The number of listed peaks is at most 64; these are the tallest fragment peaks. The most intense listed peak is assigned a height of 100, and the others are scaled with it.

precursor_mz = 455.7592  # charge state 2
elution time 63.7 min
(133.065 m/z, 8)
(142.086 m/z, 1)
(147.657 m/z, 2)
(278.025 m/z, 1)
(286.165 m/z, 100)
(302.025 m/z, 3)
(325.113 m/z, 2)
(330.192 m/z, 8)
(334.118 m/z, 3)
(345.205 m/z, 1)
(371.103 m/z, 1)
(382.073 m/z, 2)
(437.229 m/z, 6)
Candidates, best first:
- [Gln->pyro-Glu]-QQVQAVVR | 60%
Observed mass: 909.504 Da
Explained peaks: none made

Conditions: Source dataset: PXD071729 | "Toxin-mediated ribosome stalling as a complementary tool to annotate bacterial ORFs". The sample analysed here came from Mycobacterium tuberculosis H37Rv. Peptides were produced with trypsin as the protease. Spectra from Orbitrap Eclipse.